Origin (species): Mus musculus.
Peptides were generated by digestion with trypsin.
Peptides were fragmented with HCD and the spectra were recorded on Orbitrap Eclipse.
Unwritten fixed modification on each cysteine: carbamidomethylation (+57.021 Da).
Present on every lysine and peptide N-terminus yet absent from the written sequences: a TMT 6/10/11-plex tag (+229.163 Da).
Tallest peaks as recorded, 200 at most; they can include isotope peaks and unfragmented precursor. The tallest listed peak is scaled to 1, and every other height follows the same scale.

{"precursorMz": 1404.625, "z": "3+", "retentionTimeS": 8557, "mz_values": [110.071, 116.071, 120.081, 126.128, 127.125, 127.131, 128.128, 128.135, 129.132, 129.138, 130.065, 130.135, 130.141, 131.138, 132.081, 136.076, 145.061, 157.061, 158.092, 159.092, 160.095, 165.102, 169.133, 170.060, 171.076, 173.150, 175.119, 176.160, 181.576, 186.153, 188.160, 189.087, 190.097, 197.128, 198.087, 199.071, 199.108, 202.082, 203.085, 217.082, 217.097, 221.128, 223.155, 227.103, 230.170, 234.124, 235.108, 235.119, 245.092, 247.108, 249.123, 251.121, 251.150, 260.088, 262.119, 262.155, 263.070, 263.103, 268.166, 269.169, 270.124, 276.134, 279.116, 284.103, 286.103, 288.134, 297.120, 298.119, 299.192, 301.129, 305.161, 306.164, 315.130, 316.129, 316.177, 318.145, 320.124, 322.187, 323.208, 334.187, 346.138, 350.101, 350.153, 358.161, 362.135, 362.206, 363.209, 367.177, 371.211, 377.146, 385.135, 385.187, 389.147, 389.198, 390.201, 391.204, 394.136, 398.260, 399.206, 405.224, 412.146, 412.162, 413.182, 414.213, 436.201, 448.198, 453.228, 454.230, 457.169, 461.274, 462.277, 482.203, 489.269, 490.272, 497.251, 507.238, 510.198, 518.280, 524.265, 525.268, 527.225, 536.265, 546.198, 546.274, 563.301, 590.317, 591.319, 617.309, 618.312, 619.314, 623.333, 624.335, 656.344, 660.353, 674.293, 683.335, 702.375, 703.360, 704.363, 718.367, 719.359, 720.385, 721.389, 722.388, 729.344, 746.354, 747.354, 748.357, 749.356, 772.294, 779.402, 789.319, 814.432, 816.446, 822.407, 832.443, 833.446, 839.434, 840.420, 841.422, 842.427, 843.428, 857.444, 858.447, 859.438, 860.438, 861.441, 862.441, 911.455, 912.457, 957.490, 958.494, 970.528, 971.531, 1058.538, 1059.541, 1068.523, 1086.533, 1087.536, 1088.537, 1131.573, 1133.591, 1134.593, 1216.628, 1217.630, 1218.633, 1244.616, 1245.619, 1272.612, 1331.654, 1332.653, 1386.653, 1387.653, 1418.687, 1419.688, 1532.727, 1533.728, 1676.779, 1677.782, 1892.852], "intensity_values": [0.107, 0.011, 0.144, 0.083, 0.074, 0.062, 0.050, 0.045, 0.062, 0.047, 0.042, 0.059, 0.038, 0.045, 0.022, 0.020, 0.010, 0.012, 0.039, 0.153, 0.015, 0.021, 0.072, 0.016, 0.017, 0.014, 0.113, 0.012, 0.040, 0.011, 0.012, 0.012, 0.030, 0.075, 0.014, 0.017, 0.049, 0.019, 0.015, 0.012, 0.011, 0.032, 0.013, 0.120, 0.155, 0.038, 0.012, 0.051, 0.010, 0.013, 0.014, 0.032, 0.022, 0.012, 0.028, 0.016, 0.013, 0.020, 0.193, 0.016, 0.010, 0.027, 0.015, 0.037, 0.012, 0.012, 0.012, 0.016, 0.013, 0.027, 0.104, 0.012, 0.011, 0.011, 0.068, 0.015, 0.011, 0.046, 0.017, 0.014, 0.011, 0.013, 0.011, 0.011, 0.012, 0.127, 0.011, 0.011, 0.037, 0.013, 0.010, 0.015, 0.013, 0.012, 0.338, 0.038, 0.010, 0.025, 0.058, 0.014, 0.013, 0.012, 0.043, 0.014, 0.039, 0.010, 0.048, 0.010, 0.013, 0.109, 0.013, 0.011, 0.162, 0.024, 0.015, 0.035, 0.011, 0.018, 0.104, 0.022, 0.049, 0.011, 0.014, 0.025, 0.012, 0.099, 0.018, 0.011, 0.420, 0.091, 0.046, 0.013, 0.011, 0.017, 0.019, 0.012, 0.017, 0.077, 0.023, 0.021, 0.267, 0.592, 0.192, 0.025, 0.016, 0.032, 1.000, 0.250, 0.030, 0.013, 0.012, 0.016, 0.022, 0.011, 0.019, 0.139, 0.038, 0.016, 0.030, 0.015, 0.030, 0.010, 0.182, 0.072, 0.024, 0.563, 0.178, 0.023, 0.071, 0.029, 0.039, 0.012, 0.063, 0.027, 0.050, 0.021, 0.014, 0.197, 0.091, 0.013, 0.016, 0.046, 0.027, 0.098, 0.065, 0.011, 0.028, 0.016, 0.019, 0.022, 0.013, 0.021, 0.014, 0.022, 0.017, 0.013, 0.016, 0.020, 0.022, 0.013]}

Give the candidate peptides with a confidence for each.
CVEELPEWNFDGSSTFQSEGSNSDM[+15.9949]YLHPVAMFR (prob. 98%)

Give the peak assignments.
110.071  immonium H
120.081  immonium F
126.128  reporter ion
127.125  reporter ion
127.131  reporter ion
128.128  reporter ion
128.135  reporter ion
129.132  reporter ion
129.138  reporter ion
130.135  reporter ion
130.141  reporter ion
131.138  reporter ion
136.076  immonium Y
145.061  GS internal
158.092  y_1-NH3
159.092  immonium W
160.095  immonium W isotope
169.133  PV-CO internal
171.076  ST-H2O internal
175.119  y_1
189.087  ST internal
197.128  PV internal
199.071  SE-H2O internal
199.108  PE-CO internal
202.082  SN internal
203.085  AM internal
217.082  SE internal
221.128  TF-CO internal
223.155  LH-CO internal
227.103  PE internal
230.170  intact tag
234.124  NF-CO internal
235.108  FD-CO internal
235.119  HP internal
249.123  TF internal
251.121  MF-CO internal
251.150  LH internal
260.088  DGS internal
262.119  NF internal
263.070  DM[+15.9949] internal
263.103  FD internal
268.166  PVA internal
269.169  PVA internal isotope
276.134  FQ internal
279.116  MF internal
288.134  EW-CO internal
298.119  EW-H2O internal
301.129  WN internal
305.161  y_2-NH3
306.164  y_2-NH3 isotope
316.129  EW internal
320.124  FDG internal
322.187  y_2
334.187  HPV internal
346.138  GSNS internal
350.101  SDM[+15.9949] internal
350.153  AMF internal
358.161  VEE internal
362.206  a_1
363.209  a_1 isotope
377.146  NFD internal
390.201  b_1
391.204  b_1 isotope
399.206  PVAM internal
405.224  HPVA internal
413.182  PEW internal
414.213  YLH internal
436.201  y_3-NH3
448.198  WNF internal
453.228  y_3
454.230  y_3 isotope
461.274  a_2
462.277  a_2 isotope
489.269  b_2
490.272  b_2 isotope
507.238  y_4-NH3
524.265  y_4
525.268  y_4 isotope
527.225  PEWN internal
546.274  PVAMF internal
590.317  a_3
591.319  a_3 isotope
618.312  b_3
619.314  b_3 isotope
623.333  y_5
624.335  y_5 isotope
674.293  PEWNF internal
703.360  y_6-NH3
704.363  y_6-NH3 isotope
719.359  a_4
720.385  y_6
721.389  y_6 isotope
722.388  y_6 2nd isotope
729.344  b_4-H2O
747.354  b_4
748.357  b_4 isotope
749.356  b_4 2nd isotope
789.319  PEWNFD internal
832.443  a_5
833.446  a_5 isotope
840.420  y_7-NH3
841.422  y_7-NH3 isotope
842.427  b_5-H2O
843.428  b_5-H2O isotope
857.444  y_7
858.447  y_7 isotope
860.438  b_5
861.441  b_5 isotope
862.441  b_5 2nd isotope
957.490  b_6
958.494  b_6 isotope
970.528  y_8
971.531  y_8 isotope
1058.538  a_7
1059.541  a_7 isotope
1068.523  b_7-H2O
1086.533  b_7
1087.536  b_7 isotope
1088.537  b_7 2nd isotope
1133.591  y_9
1134.593  y_9 isotope
1216.628  y_10-CH4SO
1217.630  y_10-CH4SO isotope
1218.633  y_10-CH4SO 2nd isotope
1244.616  a_8
1245.619  a_8 isotope
1272.612  b_8
1331.654  y_11-CH4SO
1332.653  y_11-CH4SO isotope
1386.653  b_9
1387.653  b_9 isotope
1418.687  y_12-CH4SO
1419.688  y_12-CH4SO isotope
1532.727  y_13-CH4SO
1533.728  b_10
1676.779  y_15-CH4SO
1677.782  y_15-CH4SO isotope
1892.852  y_17-CH4SO